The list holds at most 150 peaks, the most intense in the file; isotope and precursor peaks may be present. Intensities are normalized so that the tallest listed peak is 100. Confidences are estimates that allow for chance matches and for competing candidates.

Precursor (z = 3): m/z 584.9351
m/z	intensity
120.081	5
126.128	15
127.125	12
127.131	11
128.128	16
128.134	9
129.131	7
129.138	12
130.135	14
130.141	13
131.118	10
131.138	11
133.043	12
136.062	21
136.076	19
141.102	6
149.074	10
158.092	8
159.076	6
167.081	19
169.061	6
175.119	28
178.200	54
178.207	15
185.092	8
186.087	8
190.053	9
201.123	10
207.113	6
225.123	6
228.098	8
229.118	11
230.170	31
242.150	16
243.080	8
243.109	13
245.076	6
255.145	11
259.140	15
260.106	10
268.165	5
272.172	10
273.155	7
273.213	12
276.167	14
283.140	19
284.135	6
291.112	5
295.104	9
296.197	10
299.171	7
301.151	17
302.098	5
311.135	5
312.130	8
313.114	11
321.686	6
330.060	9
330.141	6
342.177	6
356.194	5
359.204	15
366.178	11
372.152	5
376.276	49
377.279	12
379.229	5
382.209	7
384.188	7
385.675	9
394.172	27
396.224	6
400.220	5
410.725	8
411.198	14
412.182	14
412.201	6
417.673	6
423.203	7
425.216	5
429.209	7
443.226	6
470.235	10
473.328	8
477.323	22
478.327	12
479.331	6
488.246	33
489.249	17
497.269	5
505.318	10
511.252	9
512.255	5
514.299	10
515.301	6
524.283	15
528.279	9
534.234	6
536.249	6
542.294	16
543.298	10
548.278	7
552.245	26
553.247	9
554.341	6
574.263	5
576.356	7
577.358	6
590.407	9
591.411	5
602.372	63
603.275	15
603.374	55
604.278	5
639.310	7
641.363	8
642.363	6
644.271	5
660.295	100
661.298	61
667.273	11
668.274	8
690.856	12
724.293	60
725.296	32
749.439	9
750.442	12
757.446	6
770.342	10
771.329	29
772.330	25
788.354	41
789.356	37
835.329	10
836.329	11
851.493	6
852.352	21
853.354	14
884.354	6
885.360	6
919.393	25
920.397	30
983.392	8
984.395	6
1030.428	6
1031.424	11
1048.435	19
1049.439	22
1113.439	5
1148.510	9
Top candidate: IQGGSVVEMQGDEM(+15.99)TR
Match confidence: almost certain
Modified residues: oxidation on M14; Elemental formula: C69H117N21O28S2; Calculated monoisotopic mass: 1751.7818 Da; Matched intensity: 45%; Bond coverage: 14 of 15; Source protein: Isocitrate dehydrogenase [NADP] cytoplasmic (Idh1, O88844); Protein positions: 5-20
Annotation:
y6-CH4SO	660.30
y6-CH4SO+i	661.30
y6	724.29
y7-CH4SO	788.35
y7-CH4SO+i	789.36
y4-CH4SO	488.25
y6+i	725.30
y1	175.12
y4	552.25
y8-CH4SO	919.39
y9-CH4SO+i	1049.44
y7	852.35
y9-CH4SO	1048.44
y4-CH4SO+i	489.25
b6	542.29
tag reporter	128.13
b2	242.15
y2-NH3	259.14
y5-CH4SO	603.28
tag reporter	126.13
b6-H2O	524.28
y3-CH4SO	359.20
y7+i	853.35
tag reporter	130.14
y2	276.17
tag reporter	130.14
tag reporter	127.13
tag reporter	129.14
tag reporter	131.14
tag reporter	127.13
y5	667.27
b6+i	543.30
a6	514.30
y7-NH3	835.33
tag reporter	128.13
y4+i	553.25
y1-NH3	158.09
b7	641.36
y8	983.39
y5+i	668.27
tag reporter	129.13
y3	423.20
b3	299.17
b7+i	642.36
b5	443.23
b2-NH3	225.12
a6+i	515.30
y7-H2O²⁺	417.67
y8+i	984.40
y4-H2O	534.23
b5-H2O	425.22
b4	356.19
y5-CH4SO+i	604.28

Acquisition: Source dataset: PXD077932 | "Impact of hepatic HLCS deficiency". The sample was obtained from Mus musculus. The sample: run type: fraction series; material: liver; genotype: Hlcs floxed; time: 24 h fasted; tmt mix: eGFP-injected control and iCre-injected Hlcs liver knockout; fraction: 24. The peptides result from digestion with trypsin. Measured on Orbitrap Fusion Lumos (HCD).